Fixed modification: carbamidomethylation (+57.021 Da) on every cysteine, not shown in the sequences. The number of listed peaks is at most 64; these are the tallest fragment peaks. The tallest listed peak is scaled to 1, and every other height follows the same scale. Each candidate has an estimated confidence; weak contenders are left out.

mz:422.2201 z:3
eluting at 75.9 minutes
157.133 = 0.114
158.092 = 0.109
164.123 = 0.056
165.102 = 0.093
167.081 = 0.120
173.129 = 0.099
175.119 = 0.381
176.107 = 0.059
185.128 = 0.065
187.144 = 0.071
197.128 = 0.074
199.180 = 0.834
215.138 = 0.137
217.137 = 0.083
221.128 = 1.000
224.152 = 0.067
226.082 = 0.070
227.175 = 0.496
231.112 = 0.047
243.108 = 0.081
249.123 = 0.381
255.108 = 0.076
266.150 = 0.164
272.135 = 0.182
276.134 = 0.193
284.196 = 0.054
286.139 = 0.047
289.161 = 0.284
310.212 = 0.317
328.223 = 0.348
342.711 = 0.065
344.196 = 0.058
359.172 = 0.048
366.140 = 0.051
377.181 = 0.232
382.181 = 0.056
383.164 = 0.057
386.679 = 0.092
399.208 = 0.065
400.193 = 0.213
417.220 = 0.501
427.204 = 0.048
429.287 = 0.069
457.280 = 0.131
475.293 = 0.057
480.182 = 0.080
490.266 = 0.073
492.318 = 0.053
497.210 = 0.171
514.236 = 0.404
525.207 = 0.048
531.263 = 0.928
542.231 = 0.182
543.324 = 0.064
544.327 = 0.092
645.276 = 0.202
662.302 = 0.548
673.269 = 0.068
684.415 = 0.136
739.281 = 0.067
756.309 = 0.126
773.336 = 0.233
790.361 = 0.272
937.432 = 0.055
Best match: IITFQMNQNR
Match confidence: 0.99
Close rivals: none close
Modified residues: none
Calculated mass: 1263.6394 Da
Mass error: -0.7 ppm
Matched intensity: 76%
Cleavages seen: 8 of 9
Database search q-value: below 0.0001
Protein's organism: Ruegeria pomeroyi
Precursor neutral mass: 1263.638 Da
Fragment annotation:
mz,ion
158.092,y1-NH3
175.119,y1
187.144,int IT-CO
197.128,int IT-H2O
199.180,a2
215.138,int IT
221.128,int TF-CO
227.175,b2
231.112,int TF-H2O
243.108,int NQ
249.123,int TF
272.135,y2-NH3
276.134,int FQ
289.161,y2
310.212,b3-H2O
328.223,b3
359.172,int TFQ-H2O
377.181,int TFQ
399.208,y3-H2O
400.193,y3-NH3
417.220,y3
457.280,b4-H2O
475.293,b4
490.266,int ITFQ
514.236,y4-NH3
531.263,y4
645.276,y5-NH3
662.302,y5
773.336,y6-NH3
790.361,y6
937.432,y7

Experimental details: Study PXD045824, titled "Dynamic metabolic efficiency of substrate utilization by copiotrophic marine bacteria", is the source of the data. The study covers Alteromonas macleodii and Ruegeria pomeroyi DSS-3. Experimental condition: strain: DSS-3; material: cells; medium: acetate. The protease used was trypsin. MS/MS acquired on Orbitrap Fusion.